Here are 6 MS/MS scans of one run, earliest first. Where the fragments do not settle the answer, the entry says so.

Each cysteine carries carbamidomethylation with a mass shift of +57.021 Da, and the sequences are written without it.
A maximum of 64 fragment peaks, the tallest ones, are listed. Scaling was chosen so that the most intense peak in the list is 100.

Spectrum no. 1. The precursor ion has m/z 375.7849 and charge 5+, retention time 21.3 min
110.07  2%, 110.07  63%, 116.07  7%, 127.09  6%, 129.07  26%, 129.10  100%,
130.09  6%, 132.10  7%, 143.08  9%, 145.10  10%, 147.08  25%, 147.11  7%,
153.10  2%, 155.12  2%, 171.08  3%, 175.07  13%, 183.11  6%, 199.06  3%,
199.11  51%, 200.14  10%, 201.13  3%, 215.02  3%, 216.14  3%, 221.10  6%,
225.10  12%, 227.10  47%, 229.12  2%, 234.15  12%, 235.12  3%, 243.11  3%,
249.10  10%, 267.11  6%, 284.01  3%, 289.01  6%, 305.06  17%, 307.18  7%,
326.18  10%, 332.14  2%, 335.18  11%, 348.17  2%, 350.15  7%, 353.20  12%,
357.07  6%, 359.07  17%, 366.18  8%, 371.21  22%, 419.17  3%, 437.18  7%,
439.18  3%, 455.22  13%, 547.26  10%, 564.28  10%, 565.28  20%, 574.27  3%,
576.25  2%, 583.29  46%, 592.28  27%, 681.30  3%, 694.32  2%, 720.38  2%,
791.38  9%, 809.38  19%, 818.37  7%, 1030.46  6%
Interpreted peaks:
y_1 +K: 147.11
y_2 +S: 234.15
y_3 +H: 371.21
y_5 +PD: 583.29
y_7 +PE: 809.38
b_2 +SS: 175.07
y_1-H2O: 129.10
y_1-NH3: 130.09
y_2-H2O: 216.14
y_3-H2O: 353.20
y_5-H2O: 565.28
y_6-H2O: 694.32
y_7-H2O: 791.38
a_2: 147.08
internal-PEV: 326.18
internal-VEH-H2O: 348.17
internal-PDH: 350.15
internal-VEH: 366.18
internal-PDHS: 437.18
internal-PEPD: 439.18
internal-PEVE: 455.22
internal-PEVEH: 592.28
imm(H): 110.07
Proposed sequence: SSTAKPEVEHPEPDHSK (strong, 90%)
Monoisotopic mass: 1873.8806 Da; Intensity explained: 55%

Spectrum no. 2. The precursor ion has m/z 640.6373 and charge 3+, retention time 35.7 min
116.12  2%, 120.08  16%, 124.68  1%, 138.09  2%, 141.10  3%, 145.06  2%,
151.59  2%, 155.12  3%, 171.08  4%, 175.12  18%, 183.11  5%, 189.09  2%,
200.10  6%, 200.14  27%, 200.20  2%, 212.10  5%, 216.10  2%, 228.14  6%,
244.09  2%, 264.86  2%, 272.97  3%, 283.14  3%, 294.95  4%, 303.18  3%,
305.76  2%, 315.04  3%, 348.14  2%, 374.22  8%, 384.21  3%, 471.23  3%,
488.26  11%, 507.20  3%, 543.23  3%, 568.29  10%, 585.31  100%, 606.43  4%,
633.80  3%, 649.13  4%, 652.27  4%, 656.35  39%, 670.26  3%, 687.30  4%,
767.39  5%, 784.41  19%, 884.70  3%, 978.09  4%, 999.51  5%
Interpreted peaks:
y_1 +R: 175.12
y_2 +Q: 303.18
y_3 +A: 374.22
y_4 +N: 488.26
y_5 +P: 585.31
y_6 +A: 656.35
y_7 +Q: 784.41
y_10 +SGA: 999.51
b_2 +NL: 228.14
b_6: 687.30
y_4-NH3: 471.23
y_5-NH3: 568.29
y_7-NH3: 767.39
a_2: 200.14
internal-SG: 145.06
internal-AQ: 200.10
internal-PN: 212.10
internal-SGA: 216.10
internal-DQ: 244.09
internal-APN: 283.14
imm(F): 120.08
Proposed sequence: NLN[Deamidated]TDQFSSGAQAPNAQR (weak, 55%) / NLNTDQ[Deamidated]FSSGAQAPNAQR (weak, 40%)
Too few site-determining ions to place the modification firmly.

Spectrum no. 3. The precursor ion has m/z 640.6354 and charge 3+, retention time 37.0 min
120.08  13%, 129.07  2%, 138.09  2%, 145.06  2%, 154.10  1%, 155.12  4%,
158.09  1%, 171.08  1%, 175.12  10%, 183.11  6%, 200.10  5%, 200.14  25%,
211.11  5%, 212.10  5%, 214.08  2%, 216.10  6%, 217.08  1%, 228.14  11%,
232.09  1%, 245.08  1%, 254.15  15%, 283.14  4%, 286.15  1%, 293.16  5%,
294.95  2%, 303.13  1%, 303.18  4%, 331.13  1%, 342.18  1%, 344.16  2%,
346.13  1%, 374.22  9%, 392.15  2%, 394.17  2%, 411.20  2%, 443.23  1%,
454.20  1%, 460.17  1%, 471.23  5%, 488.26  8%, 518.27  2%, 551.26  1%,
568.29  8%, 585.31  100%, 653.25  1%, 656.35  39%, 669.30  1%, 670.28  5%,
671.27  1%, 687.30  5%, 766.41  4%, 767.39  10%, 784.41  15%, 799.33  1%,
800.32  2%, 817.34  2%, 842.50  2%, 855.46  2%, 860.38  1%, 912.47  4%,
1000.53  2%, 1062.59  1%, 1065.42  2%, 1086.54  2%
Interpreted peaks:
y_1 +R: 175.12
y_2 +Q: 303.18
y_3 +A: 374.22
y_4 +N: 488.26
y_5 +P: 585.31
y_5++: 293.16
y_6 +A: 656.35
y_7 +Q: 784.41
y_9 +GA: 912.47
y_11 +SS: 1086.54
b_2 +NL: 228.14
b_3 +N: 342.18
b_4 +T: 443.23
b_6 +DQ[Deamidated]: 687.30
y_1-NH3: 158.09
y_2-NH3: 286.15
y_4-NH3: 471.23
y_7-NH3: 767.39
b_2-NH3: 211.11
b_7-NH3: 817.34
a_2: 200.14
internal-GA: 129.07
internal-SG: 145.06
internal-AQ: 200.10
internal-PN: 212.10
internal-SSG-H2O: 214.08
internal-NT: 216.10
internal-TD: 217.08
internal-SSG: 232.09
internal-DQ[Deamidated]: 245.08
internal-APN: 283.14
internal-SSGA: 303.13
internal-SGAQ: 344.16
internal-DQ[Deamidated]F: 392.15
internal-QAPN: 411.20
internal-NTDQ[Deamidated]: 460.17
imm(F): 120.08
Proposed sequence: NLNTDQ[Deamidated]FSSGAQAPNAQR (strong, 95%)
Monoisotopic mass: 1918.8769 Da; Intensity explained: 81%

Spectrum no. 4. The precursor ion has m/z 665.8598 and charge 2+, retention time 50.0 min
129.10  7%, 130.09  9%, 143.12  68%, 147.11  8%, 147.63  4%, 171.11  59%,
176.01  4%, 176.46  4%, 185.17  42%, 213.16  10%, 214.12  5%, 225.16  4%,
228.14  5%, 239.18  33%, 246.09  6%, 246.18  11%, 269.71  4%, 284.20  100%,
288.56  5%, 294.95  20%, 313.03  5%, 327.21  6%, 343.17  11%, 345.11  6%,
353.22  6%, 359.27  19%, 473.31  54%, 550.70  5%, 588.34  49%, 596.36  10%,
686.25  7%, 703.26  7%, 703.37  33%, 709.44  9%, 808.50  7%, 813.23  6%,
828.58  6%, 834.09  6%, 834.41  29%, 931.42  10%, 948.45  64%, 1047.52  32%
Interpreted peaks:
y_1 +K: 147.11
y_2 +V: 246.18
y_3 +I: 359.27
y_4 +N: 473.31
y_5 +D: 588.34
y_6 +D: 703.37
y_7 +M: 834.41
y_8 +N: 948.45
y_9 +V: 1047.52
b_2 +GI: 171.11
b_3 +L: 284.20
y_1-H2O: 129.10
y_1-NH3: 130.09
y_8-NH3: 931.42
a_2: 143.12
internal-LV-CO: 185.17
internal-LV: 213.16
internal-VN: 214.12
internal-NI: 228.14
internal-NM: 246.09
internal-DNI: 343.17
internal-DDN: 345.11
Proposed sequence: GILVNMDDNIVK (very strong, 99%)
Monoisotopic mass: 1329.6962 Da; Intensity explained: 80%

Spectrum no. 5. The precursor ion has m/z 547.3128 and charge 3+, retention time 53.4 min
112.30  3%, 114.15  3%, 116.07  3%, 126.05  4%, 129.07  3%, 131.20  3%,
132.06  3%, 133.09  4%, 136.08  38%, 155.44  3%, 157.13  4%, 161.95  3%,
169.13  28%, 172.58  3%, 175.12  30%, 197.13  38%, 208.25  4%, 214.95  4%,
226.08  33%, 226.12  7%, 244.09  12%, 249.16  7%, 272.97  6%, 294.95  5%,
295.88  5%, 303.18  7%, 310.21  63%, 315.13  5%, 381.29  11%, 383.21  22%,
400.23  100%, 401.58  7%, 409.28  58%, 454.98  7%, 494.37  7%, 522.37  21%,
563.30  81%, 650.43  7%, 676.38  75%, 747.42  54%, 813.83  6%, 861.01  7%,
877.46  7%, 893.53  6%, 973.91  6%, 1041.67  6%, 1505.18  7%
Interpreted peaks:
y_1 +R: 175.12
y_2 +Q: 303.18
y_3 +P: 400.23
y_4 +Y: 563.30
y_5 +L: 676.38
y_6 +A: 747.42
b_2 +PV: 197.13
b_3 +L: 310.21
b_4 +V: 409.28
b_5 +L: 522.37
b_6 +Q: 650.43
y_3-NH3: 383.21
a_2: 169.13
a_4: 381.29
a_5: 494.37
internal-NE-H2O: 226.08
internal-PQ: 226.12
internal-NE: 244.09
internal-NEA: 315.13
imm(Y): 136.08
Proposed sequence: PVLVLQNEALYPQR (very strong, 99%)
Monoisotopic mass: 1638.9093 Da; Intensity explained: 84%

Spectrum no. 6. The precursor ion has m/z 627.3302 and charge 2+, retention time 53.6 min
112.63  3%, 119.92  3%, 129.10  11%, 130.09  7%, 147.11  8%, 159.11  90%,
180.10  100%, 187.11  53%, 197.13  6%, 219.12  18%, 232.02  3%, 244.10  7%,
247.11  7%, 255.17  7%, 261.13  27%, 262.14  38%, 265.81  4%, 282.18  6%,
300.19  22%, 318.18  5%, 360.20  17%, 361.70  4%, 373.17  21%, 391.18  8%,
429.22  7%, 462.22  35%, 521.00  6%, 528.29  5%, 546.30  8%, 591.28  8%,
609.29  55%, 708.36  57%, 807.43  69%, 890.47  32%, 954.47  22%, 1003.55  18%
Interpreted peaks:
y_1 +K: 147.11
y_2 +D: 262.14
y_3 +E: 391.18
y_4 +A: 462.22
y_5 +F: 609.29
y_6 +V: 708.36
y_7 +V: 807.43
y_8 +M[Oxidation]: 954.47
b_2 +SV: 187.11
b_3 +I: 300.19
b_5 +M[Oxidation]V: 546.30
y_1-H2O: 129.10
y_1-NH3: 130.09
y_3-H2O: 373.17
y_5-H2O: 591.28
y_8-CH4SO: 890.47
y_9-CH4SO: 1003.55
b_3-H2O: 282.18
b_4-H2O: 429.22
b_5-H2O: 528.29
a_2: 159.11
internal-FA: 219.12
internal-M[Oxidation]V: 247.11
internal-IM[Oxidation]: 261.13
internal-VIM[Oxidation]: 360.20
Proposed sequence: SVIM[Oxidation]VVFAEDK (very strong, 99%)
Monoisotopic mass: 1252.6373 Da; Intensity explained: 81%

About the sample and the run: Species sampled: Homo sapiens. Proteolysis: trypsin. The method of fragmentation was HCD.